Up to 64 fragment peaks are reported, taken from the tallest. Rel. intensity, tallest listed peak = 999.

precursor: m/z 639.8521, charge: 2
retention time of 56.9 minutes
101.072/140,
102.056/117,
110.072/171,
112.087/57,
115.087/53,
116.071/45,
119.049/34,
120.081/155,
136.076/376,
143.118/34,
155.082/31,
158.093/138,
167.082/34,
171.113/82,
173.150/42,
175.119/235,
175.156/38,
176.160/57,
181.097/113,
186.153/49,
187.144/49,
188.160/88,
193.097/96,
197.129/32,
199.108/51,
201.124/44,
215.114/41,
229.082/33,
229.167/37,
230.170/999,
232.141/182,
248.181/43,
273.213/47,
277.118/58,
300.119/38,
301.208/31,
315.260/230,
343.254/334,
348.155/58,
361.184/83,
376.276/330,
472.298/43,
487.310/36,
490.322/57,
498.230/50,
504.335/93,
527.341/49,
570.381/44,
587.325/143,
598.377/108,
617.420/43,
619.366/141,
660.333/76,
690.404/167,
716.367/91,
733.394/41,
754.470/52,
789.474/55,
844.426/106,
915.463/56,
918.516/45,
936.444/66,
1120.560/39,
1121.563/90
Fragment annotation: y1+ (175.12); y2+ (232.14); y3+ (361.18); y6+ (660.33); y8+ (936.44); b1+ (343.25); b2+ (490.32); b3+ (619.37); b4+ (690.40); b5+ (789.47); b6+ (918.52); y1-NH3+ (158.09); y2-NH3+ (215.11); a1+ (315.26); int(FEA) (348.16); imm. E (102.06); imm. R-NH3 (112.09); imm. F (120.08); cleaved tag (230.17)
ID: (tmt)-LFEAVEEGR (99%)
PTMs: a TMT 6/10/11-plex tag on the N-terminus | Bonds covered: 8 of 8 | Protein match: U4/U6 small nuclear ribonucleoprotein Prp3 (Prpf3, Q922U1) | Residues: 66-74 | Organism: Mus musculus | Neutral mass: 1277.690 Da

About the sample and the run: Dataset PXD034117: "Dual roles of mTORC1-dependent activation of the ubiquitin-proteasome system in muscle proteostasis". Sample from Mus musculus. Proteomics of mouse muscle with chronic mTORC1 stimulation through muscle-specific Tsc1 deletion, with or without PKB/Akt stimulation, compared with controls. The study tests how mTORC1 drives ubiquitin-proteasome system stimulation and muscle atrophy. Experimental condition: material: skeletal muscle. The enzyme used for digestion was trypsin. The data come from Q Exactive HF.